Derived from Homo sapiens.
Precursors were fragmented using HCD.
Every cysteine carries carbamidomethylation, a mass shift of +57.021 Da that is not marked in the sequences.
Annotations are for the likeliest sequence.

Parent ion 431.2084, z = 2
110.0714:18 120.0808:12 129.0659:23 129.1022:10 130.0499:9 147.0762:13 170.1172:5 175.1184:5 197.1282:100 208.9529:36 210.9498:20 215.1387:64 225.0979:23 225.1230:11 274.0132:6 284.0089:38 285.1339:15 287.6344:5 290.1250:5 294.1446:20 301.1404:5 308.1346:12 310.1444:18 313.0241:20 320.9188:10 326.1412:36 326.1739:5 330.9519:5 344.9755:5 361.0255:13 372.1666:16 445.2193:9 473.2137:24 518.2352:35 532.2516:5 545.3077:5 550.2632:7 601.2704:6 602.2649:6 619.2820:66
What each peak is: {"110.0714": "immonium H", "120.0808": "immonium F", "129.0659": "y1-H2O", "130.0499": "y1-NH3", "147.0762": "y1", "215.1387": "a2", "225.1230": "b2-H2O", "294.1446": "y2", "301.1404": "y5-H2O++", "310.1444": "y5++", "326.1739": "b3-H2O", "372.1666": "int. SHF", "473.2137": "int. TSHF", "518.2352": "y4", "550.2632": "b5-H2O", "601.2704": "y5-H2O", "619.2820": "y5"}
Best hit: EITSHFQ [highly likely, 95%]
Precursor mass error: -0.7 ppm
Intensity explained: 47%
Bond coverage: 4 of 6
Organism: Homo sapiens
Precursor neutral mass: 860.402 Da
Order not fixed by the main ion series: E1-I2, S4-H5